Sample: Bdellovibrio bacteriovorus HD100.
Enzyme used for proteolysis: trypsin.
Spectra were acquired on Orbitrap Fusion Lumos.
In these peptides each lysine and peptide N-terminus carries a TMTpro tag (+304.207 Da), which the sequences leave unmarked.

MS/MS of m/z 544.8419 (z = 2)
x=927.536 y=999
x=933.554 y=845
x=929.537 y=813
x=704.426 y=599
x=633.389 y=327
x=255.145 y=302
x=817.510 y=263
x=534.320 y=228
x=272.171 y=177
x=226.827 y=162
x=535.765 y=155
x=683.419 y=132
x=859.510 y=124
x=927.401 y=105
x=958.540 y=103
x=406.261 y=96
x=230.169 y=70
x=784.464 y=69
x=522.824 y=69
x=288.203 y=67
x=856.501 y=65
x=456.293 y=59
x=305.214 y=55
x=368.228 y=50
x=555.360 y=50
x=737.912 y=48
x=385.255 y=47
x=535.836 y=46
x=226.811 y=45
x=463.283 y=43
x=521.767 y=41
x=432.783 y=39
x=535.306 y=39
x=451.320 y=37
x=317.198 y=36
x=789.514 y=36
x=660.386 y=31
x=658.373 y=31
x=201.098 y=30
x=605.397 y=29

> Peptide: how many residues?
Number of residues: 8.

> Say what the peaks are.
- 272.171: y2 +PR
- 385.255: y3 +L
- 456.293: y4 +A
- 555.360: y5 +V
- 683.419: y7 +GA
- 406.261: b1 +T
- 463.283: b2 +G
- 534.320: b3 +A
- 633.389: b4 +V
- 704.426: b5 +A
- 817.510: b6 +L
- 255.145: y2-NH3
- 368.228: y3-NH3
- 605.397: a4
- 789.514: a6
- 535.836: precursor-H2O++
- 305.214: whole tag

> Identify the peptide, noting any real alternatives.
TGAVALPR
Conf.: 99%

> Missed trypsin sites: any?
None present.

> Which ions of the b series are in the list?
b1, b2, b3, b4, b5 and b6.

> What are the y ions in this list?
y2, y3, y4, y5 and y7.